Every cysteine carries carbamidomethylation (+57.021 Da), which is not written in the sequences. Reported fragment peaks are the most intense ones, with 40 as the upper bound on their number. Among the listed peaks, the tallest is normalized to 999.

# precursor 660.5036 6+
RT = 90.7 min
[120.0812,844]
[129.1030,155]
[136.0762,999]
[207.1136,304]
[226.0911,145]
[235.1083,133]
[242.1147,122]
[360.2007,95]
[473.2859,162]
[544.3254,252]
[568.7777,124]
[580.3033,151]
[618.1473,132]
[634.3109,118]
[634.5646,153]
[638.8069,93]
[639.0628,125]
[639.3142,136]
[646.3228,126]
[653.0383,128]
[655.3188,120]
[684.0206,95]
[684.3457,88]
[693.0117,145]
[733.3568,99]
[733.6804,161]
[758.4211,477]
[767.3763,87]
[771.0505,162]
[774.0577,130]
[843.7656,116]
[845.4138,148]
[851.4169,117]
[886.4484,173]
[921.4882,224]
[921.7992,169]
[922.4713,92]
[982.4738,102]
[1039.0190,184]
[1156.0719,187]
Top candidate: YAPVEKGLHEMDIKYDGNHIPGSPLQFYVDAINAR, probability 0.90
Modifications: none; Calculated monoisotopic mass: 3956.9520 Da; Error: +6.6 ppm; Share of listed intensity explained: 55%; Cleavages seen: 9 of 34; Measured neutral mass: 3956.978 Da
Fragment matches: y3 +NAR 360.2007 | y4 +I 473.2859 | y5 +A 544.3254 | y7 +VD 758.4211 | y8 +Y 921.4882 | b2 +YA 235.1083 | b19+++ 733.3568 | b20++ +I 1156.0719 | b20+++ 771.0505 | b23+++ +PGS 851.4169 | a2 207.1136 | int(PGS) 242.1147 | Imm-F 120.0812 | Imm-Y 136.0762

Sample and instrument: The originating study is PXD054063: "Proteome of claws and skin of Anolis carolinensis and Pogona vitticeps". The study's record names Anolis carolinensis and Pogona vitticeps. The sample: material: back skin. Cleavage enzyme: trypsin. Spectra were recorded on Orbitrap Exploris 480 using HCD fragmentation.